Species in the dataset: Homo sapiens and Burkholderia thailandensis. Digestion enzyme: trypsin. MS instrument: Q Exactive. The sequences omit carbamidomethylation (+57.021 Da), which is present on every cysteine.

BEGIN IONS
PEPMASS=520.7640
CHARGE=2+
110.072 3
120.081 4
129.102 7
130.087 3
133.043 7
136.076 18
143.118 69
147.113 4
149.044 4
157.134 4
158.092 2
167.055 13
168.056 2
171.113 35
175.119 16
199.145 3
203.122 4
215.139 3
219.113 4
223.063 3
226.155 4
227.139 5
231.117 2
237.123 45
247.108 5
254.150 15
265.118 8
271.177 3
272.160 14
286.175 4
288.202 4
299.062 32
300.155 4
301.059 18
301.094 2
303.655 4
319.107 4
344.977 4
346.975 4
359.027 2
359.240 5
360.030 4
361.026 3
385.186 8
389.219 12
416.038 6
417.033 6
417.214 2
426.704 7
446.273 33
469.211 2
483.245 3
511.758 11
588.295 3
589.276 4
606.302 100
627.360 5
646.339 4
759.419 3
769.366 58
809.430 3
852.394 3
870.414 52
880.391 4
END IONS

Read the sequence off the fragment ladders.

A precursor at m/z 520.7640 with charge 2+ means a neutral mass of 1039.513 Da.

y series, read from the C-terminus, beginning at water plus a proton (19.018):
y1 175.119: +156.101 = R
y2 288.202: +113.083 = L/I
y3 359.240: +71.038 = A
y4 446.273: +87.033 = S
y5 606.302: +160.029 = C(+57.02)
y6 769.366: +163.064 = Y
y7 870.414: +101.048 = T
Last y ion to MH+: 170.11 = a gap that may be A + V, or G + L/I (this step gives no order)

We read the b series from the N-terminus, starting from a proton (1.007):
b2 171.113: +170.106 = a gap that may be A + V, or G + L/I (this step gives no order)
b3 272.160: +101.047 = T

So far the sequence reads <gap 170.106>TYCSALR, with masses in place of the unread parts. Each L may be isoleucine.

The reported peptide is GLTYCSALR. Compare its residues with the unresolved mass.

- GL: calculated 170.106, observed 170.106
Whole peptide: calculated 1039.512 Da, measured 1039.513.

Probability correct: 99%
Interpreted peaks: 133.04 = imm C(cam); 136.08 = imm Y; 143.12 = a_2; 158.09 = y_1-NH3; 171.11 = b_2; 175.12 = y_1; 215.14 = internal LT; 237.12 = internal TY-CO; 247.11 = internal TY-H2O; 254.15 = b_3-H2O; 265.12 = internal TY; 271.18 = y_2-NH3; 272.16 = b_3; 288.20 = y_2; 301.09 = internal CSA-H2O; 303.66 = y_5 2+; 319.11 = internal CSA; 359.24 = y_3; 385.19 = y_6 2+; 417.21 = b_4-H2O; 426.70 = y_7-H2O 2+; 446.27 = y_4; 483.25 = y_8-H2O 2+; 511.76 = p-H2O 2+; 588.30 = y_5-H2O; 589.28 = y_5-NH3; 606.30 = y_5; 769.37 = y_6; 870.41 = y_7